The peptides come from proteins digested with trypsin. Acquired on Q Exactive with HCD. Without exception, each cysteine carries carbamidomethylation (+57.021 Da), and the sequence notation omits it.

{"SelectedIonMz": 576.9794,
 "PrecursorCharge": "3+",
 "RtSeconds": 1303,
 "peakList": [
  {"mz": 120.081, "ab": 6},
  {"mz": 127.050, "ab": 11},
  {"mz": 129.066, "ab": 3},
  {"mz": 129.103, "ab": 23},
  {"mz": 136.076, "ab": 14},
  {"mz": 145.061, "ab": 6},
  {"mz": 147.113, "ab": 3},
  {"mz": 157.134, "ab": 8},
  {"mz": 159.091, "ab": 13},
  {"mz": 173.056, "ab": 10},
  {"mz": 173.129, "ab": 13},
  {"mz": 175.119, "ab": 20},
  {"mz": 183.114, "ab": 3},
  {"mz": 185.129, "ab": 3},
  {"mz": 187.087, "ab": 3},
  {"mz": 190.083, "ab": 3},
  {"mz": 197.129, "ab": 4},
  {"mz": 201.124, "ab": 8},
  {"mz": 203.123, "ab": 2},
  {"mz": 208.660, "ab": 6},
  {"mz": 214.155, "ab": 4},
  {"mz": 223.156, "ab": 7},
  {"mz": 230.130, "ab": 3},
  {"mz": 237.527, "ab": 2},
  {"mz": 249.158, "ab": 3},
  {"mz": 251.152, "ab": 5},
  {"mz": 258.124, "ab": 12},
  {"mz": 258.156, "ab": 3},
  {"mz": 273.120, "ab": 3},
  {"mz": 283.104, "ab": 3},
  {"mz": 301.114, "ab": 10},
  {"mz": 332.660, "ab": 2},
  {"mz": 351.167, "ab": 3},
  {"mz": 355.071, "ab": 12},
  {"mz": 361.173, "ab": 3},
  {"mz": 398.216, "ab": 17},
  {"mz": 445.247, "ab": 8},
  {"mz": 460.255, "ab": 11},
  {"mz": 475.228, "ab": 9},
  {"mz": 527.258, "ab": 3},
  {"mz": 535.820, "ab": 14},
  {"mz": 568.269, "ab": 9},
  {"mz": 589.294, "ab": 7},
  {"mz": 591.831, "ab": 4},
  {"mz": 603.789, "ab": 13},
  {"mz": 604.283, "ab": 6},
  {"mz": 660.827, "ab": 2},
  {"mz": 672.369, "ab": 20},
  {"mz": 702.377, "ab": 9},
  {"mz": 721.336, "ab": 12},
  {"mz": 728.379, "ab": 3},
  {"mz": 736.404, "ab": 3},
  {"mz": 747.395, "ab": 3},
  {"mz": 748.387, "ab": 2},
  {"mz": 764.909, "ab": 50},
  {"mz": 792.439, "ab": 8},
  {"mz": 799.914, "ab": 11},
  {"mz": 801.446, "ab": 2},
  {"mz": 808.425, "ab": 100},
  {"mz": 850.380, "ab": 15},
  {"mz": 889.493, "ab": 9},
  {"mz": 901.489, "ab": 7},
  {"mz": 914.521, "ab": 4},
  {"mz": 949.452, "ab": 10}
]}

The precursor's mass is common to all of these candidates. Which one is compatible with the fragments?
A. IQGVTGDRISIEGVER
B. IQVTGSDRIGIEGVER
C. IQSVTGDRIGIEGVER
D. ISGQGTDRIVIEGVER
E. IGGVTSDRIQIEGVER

Answer: D, ISGQGTDRIVIEGVER.

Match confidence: 0.99
What each peak is: y15^2+ = 808.425, y14^2+ = 764.909, y1 = 175.119, y12^2+ = 672.369, y9^2+ = 535.820, a2 = 173.129, y15-NH3^2+ = 799.914, y4 = 460.255, internal SG-H2O = 127.050, y6 = 702.377, b2 = 201.124, y5 = 589.294, internal SG = 145.061, y13^2+ = 736.404, internal SGQ = 273.120, b2-H2O = 183.114, y7 = 801.446